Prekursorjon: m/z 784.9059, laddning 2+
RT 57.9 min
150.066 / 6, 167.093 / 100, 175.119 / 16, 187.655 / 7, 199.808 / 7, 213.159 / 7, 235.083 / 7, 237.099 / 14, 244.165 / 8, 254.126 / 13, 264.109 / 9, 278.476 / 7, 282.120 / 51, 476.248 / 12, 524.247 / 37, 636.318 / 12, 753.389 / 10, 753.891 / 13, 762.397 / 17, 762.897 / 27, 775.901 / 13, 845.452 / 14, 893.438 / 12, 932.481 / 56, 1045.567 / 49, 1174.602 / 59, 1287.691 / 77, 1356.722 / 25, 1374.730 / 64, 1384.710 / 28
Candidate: [+57.0215]-HSLELSNLTVQDR
Probability: 50%
Close rivals: H[+57.0215]SLELSNLTVQDR (40%)
Source protein: Titin (Ttn, A2ASS6)
Organism: Mus musculus
Observed mass: 1567.797 Da
Explained peaks (top candidate):
m/z 167.093: a1+
m/z 175.119: y1+
m/z 254.126: a2+
m/z 264.109: b2-H2O+
m/z 282.120: b2+
m/z 476.248: b8++
m/z 524.247: b4+
m/z 775.901: p-H2O++
m/z 845.452: y7+
m/z 932.481: y8+
m/z 1045.567: y9+
m/z 1174.602: y10+
m/z 1287.691: y11+
m/z 1356.722: y12-H2O+
m/z 1374.730: y12+

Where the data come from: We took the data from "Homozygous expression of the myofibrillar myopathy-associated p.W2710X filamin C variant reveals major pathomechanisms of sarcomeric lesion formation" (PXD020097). Origin (species): Mus musculus. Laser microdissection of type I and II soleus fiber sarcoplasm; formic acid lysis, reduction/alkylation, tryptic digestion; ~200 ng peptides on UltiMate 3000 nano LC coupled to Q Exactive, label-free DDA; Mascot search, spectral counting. Sample details: material: soleus muscle fiber sarcoplasm, laser-microdissected; extract: tryptic digest. Digest: trypsin. The mass spectrometer used for acquisition was Q Exactive.